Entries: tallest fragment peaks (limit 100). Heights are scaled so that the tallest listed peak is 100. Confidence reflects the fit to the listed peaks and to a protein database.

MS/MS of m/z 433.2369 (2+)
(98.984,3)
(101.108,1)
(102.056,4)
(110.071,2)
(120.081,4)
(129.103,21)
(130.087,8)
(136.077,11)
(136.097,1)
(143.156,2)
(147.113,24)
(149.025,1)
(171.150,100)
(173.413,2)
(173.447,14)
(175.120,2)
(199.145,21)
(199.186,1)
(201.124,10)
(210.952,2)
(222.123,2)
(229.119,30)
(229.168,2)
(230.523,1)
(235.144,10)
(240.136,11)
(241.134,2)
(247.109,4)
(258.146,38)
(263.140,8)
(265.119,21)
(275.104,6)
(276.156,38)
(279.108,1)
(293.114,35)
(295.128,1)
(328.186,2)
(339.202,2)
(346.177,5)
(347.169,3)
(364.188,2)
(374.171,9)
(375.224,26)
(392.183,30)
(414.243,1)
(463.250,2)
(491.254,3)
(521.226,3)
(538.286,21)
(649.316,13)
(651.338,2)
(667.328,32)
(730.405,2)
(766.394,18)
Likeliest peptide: VVEYVEK, probability 0.99
Mods: none; Intensity explained: 88%; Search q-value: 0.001; Source protein: Major outer membrane protein (HMPREF0397_1003, D5RCR8); Protein positions: 34-40; Neutral mass: 864.459 Da
Peak annotations: 101.108 immonium K | 102.056 immonium E | 129.103 y1-H2O | 130.087 y1-NH3 | 136.077 immonium Y | 147.113 y1 | 171.150 a2 | 199.145 b2 | 201.124 internal VE-CO | 229.119 internal VE | 235.144 internal YV-CO | 258.146 y2-H2O | 263.140 internal YV | 265.119 internal EY-CO | 275.104 internal EY-H2O | 276.156 y2 | 293.114 internal EY | 328.186 b3 | 374.171 internal VEY-H2O | 375.224 y3 | 392.183 internal VEY | 491.254 b4 | 521.226 internal EYVE | 538.286 y4 | 649.316 y5-H2O | 667.328 y5 | 766.394 y6

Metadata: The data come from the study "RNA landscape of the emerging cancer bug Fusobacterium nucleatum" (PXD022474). The specimen is from Fusobacterium nucleatum subsp. nucleatum ATCC 23726. The sample: strain: ATCC 23726. Protein cleavage by trypsin. Mass spectrometer: Orbitrap Fusion. Fragmentation method: HCD.